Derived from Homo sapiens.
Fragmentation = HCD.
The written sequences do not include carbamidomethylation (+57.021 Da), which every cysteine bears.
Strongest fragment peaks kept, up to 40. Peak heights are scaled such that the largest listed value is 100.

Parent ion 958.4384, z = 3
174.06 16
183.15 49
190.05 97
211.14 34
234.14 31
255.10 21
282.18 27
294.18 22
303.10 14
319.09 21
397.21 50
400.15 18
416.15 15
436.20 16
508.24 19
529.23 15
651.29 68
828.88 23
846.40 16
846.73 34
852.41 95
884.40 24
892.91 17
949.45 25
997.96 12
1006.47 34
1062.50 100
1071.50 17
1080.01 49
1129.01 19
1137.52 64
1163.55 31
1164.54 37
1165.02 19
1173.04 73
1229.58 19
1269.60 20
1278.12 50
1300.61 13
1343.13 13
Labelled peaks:
- 234.14: y2 +SK
- 436.20: y4 +SD
- 651.29: y6 +SQ
- 1062.50: y10
- 1163.55: y11 +T
- 1300.61: y12 +H
- 828.88: y15++ +NNQ
- 892.91: y16++ +Q
- 949.45: y17++ +L
- 1006.47: y18++ +N
- 1080.01: y19++ +F
- 1137.52: y20++ +D
- 1173.04: y21++ +A
- 1229.58: y22++ +L
- 1278.12: y23++ +P
- 852.41: y23+++
- 190.05: b1 +[+42.0106]-M[+15.9949]
- 319.09: b2 +E
- 416.15: b3 +P
- 529.23: b4 +L
- 884.40: y16-NH3++
- 997.96: y18-NH3++
- 1129.01: y20-NH3++
- 1269.60: y23-NH3++
- 255.10: b2-CH4SO
- 183.15: PL-CO internal
- 211.14: PL internal
- 282.18: PLA internal
- 397.21: PLAD internal
What it could be:
1. [+42.0106]-M[+15.9949]EPLADFNLQNNQHTPNTVSQSDSK (very strong)
Calculated mass: 2872.2934 Da; Precursor error: +0.0 ppm; Share of listed intensity explained: 83%; Protein match: tRNA (adenine(37)-N6)-methyltransferase (TRMO, Q9BU70); Residues: 170-194; Species: Homo sapiens; Observed mass: 2872.293 Da; Residues whose order the peaks leave open: N11-Q13, P16-V19, S20-Q21, S22-D23, S24-K25